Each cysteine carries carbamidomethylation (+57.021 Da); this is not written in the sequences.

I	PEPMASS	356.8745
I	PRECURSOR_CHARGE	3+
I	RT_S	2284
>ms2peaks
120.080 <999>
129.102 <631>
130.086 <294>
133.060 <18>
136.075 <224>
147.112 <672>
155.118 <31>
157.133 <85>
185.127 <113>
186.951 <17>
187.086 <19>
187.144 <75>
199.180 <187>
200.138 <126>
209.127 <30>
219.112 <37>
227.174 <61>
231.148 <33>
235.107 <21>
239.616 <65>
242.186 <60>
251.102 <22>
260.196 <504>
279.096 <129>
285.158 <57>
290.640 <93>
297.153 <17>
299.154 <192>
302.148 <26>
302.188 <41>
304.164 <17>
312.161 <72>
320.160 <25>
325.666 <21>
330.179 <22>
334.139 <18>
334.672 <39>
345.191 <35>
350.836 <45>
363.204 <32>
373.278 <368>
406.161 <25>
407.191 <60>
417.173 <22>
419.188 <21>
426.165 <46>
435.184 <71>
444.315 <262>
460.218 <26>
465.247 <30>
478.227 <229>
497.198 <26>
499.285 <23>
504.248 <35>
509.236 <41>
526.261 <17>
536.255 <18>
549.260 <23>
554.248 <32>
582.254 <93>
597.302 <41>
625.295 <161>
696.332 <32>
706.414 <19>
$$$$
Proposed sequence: AKYDFALLK - 99%
Calculated monoisotopic mass: 1067.6015 Da; Matched intensity: 82%; Bonds covered: 8 of 8; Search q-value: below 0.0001; Order not fixed by the main ion series: none
Fragment ions: 147.112 y1+, 260.196 y2+, 373.278 y3+, 187.144 y3++, 444.315 y4+, 706.414 y6+, 499.285 y8++, 200.138 b2+, 363.204 b3+, 478.227 b4+, 239.616 b4++, 625.295 b5+, 696.332 b6+, 129.102 y1-H2O+, 130.086 y1-NH3+, 242.186 y2-H2O+, 345.191 b3-H2O+, 460.218 b4-H2O+, 597.302 a5+, 157.133 int AL-CO, 185.127 int AL, 199.180 int LL-CO, 219.112 int FA, 227.174 int LL, 251.102 int YD-CO, 279.096 int YD, 334.139 int DFA, 407.191 int KYD, 426.165 int YDF, 497.198 int YDFA, 120.080 imm F, 136.075 imm Y

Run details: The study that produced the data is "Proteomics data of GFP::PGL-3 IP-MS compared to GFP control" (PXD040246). Biological source: Caenorhabditis elegans. Experimental condition: material: embryos; treatment: heat stress (26 °C); extract: GFP-Trap immunoprecipitation. The peptides come from proteins digested with trypsin. Instrument used: Orbitrap Exploris 480. Fragmentation used: HCD.